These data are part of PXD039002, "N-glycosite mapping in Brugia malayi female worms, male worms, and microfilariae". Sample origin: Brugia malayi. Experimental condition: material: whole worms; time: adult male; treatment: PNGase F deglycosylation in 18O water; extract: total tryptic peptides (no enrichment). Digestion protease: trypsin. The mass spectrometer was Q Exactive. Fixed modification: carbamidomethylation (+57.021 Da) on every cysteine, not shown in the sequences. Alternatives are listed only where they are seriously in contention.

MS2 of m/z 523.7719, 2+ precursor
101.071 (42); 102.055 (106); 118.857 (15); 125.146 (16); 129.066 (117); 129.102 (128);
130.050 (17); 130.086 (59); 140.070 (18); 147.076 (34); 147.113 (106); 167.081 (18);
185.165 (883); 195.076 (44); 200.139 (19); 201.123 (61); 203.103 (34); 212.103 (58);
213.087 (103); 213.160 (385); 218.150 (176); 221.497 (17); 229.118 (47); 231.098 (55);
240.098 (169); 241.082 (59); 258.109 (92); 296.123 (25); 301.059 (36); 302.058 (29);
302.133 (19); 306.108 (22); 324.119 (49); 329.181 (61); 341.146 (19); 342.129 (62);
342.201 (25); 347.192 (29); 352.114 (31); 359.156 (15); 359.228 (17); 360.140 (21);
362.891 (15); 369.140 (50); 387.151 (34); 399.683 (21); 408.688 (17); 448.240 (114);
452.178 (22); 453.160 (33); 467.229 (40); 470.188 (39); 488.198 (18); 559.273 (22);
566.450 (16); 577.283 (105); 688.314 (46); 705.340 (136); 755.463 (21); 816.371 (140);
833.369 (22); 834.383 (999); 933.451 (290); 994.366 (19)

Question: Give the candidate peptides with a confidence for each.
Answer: IVEQETEAK
Assignment confidence: 0.99

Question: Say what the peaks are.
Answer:
834.383 y7+
185.165 a2+
213.160 b2+
933.451 y8+
218.150 y2+
240.098 EQ-H2O internal
816.371 y7-H2O+
705.340 y6+
129.102 y1-H2O+
448.240 y4+
147.113 y1+
102.055 Imm-E
577.283 y5+
213.087 ET-H2O internal
258.109 EQ internal
342.129 ETE-H2O internal
329.181 y3-H2O+
201.123 y2-NH3+
130.086 y1-NH3+
231.098 ET internal
369.140 EQE-H2O internal
229.118 VE internal
688.314 y6-NH3+
101.071 Imm-Q
467.229 y8++
203.103 ET-CO internal
387.151 EQE internal
347.192 y3+
342.201 b3+
559.273 y5-H2O+
360.140 ETE internal
302.133 TEA internal
200.139 y2-H2O+
341.146 QET-H2O internal
488.198 EQET internal
408.688 y7-H2O++
359.156 QET internal